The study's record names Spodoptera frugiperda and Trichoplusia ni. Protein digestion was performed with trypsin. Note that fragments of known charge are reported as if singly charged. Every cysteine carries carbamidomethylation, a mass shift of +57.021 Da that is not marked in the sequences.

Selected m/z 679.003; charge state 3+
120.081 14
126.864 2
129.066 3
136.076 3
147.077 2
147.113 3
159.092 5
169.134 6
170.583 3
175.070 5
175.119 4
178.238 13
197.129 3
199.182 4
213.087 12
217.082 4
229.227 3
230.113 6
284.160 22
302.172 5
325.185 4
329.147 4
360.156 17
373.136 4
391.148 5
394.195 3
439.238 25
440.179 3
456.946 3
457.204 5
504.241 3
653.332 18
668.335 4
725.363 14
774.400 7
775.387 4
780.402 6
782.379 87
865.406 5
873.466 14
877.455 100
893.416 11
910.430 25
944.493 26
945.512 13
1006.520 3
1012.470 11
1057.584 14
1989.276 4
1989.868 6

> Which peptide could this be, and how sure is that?
QAEQPVPDFLQGGGTATYR
Assignment confidence: 0.99
Alternative assignments: none

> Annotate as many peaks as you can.
120.08  Imm-F
136.08  Imm-Y
169.13  int(PV-28)
175.12  y1
197.13  int(PV)
213.09  int(PD)
230.11  int(GTA)
325.19  int(QPV)
329.15  b3
360.16  int(PDF)
439.24  y3
440.18  b4-17
457.20  b4
653.33  b6
668.34  y6
725.36  y7
782.38  y8
865.41  b8
893.42  y9-17
910.43  y9
1012.47  b9

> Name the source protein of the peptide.
RNA helicase (LOC113495046, A0A7E5VM76, Trichoplusia ni), residues 556 to 574.

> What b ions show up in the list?
b3, b4, b6, b8 and b9.